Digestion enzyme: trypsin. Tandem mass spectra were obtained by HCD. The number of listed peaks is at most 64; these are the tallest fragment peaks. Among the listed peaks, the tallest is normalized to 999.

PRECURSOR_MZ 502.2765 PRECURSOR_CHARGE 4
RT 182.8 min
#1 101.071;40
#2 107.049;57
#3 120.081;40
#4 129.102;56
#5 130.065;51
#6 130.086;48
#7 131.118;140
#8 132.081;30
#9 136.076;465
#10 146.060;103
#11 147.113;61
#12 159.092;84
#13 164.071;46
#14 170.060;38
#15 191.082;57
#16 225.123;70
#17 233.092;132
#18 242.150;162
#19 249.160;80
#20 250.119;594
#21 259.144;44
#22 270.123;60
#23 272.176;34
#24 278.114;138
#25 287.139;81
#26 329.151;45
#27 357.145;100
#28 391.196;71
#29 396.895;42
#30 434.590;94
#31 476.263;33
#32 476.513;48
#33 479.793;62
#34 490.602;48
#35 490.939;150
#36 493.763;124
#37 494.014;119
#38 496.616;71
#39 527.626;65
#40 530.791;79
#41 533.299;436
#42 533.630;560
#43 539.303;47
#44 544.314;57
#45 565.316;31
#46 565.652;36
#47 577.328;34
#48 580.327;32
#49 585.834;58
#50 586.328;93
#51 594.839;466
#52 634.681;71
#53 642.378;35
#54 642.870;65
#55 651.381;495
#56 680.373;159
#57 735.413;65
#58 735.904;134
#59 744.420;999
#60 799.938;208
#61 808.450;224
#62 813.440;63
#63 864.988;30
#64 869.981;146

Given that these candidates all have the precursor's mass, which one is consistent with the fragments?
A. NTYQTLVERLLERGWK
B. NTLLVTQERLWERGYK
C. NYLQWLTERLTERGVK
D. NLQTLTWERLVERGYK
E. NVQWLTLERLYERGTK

NYLQWLTERLTERGVK, choice C.

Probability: 0.99
Peaks accounted for:
- y1, 147.113
- y8^2+, 479.793
- y9^2+, 544.314
- y10^2+, 594.839
- y10^3+, 396.895
- y11^2+, 651.381
- y11^3+, 434.590
- y12^2+, 744.420
- y12^3+, 496.616
- y13^2+, 808.450
- y13^3+, 539.303
- y14^2+, 864.988
- b2, 278.114
- b3, 391.196
- y1-18, 129.102
- y1-17, 130.086
- y10-18^2+, 585.834
- y10-17^2+, 586.328
- y11-18^2+, 642.378
- y11-17^2+, 642.870
- y12-18^2+, 735.413
- y12-17^2+, 735.904
- y13-17^2+, 799.938
- a2, 250.119
- internal LQ, 242.150
- imm(Q), 101.071
- imm(Y), 136.076
- imm(W), 159.092